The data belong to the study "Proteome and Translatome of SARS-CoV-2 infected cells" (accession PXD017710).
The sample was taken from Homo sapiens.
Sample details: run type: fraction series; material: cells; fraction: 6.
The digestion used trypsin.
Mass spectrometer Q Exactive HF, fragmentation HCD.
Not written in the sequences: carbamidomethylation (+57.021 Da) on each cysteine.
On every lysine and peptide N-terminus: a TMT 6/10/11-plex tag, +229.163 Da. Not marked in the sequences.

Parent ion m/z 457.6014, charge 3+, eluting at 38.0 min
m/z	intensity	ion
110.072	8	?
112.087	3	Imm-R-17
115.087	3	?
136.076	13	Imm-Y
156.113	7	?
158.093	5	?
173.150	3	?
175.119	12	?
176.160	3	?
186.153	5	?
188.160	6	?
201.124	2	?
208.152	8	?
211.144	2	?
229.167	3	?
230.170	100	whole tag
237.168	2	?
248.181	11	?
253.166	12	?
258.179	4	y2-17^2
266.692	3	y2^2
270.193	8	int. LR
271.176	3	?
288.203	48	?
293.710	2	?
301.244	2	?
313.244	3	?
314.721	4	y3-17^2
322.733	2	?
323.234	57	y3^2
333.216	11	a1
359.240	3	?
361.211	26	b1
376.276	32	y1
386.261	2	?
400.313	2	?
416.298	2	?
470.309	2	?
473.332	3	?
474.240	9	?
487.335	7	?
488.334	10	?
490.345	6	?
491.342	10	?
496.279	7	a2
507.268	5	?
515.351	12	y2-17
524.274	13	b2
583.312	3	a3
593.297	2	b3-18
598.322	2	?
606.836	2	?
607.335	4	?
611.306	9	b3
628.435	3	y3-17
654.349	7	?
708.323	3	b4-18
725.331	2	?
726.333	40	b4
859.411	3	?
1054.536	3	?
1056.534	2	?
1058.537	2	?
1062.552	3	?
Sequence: MYSDLRK
Probability: 99%
Mods: only the fixed ones
Formula: C55[13C]8H105N13[15N]2O16S
Monoisotopic mass: 1369.7794 Da
Matched intensity: 59%
Neutral mass: 1369.782 Da
Order not shown by the fragments: none